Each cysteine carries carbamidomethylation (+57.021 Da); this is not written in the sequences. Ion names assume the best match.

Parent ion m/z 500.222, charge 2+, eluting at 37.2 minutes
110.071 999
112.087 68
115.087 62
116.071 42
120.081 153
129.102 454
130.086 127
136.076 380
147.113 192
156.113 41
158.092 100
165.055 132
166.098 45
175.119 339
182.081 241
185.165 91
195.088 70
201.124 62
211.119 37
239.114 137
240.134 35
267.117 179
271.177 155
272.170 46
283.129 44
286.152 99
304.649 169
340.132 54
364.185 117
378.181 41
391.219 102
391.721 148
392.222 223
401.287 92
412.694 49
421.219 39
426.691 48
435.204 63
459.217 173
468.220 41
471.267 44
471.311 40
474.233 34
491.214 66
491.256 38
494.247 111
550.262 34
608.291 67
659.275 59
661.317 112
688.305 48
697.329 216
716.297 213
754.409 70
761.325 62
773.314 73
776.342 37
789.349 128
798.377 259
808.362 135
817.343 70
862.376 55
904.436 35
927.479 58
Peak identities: y1 +R (175.119); y5 (761.325); y6 +T (862.376); b2 +HT (239.114); y1-NH3 (158.092); y3-CH4SO (421.219); y4-CH4SO (550.262); y5-CH4SO (697.329); y6-CH4SO (798.377); a2 (211.119); precursor-CH4SO^2+ (468.220); precursor-H2O^2+ (491.214); imm(H) (110.071); imm(R-NH3) (112.087); imm(F) (120.081); imm(Y) (136.076)
Proposed peptide: HTFEYM(ox)R
Estimated confidence: 90%
PTMs: oxidation on M6
Theoretical neutral mass: 998.4280 Da
Intensity explained: 38%
Observed mass: 998.429 Da

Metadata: The enzyme used for digestion was trypsin. The instrument in this experiment was Orbitrap Exploris 480; ions were fragmented by HCD.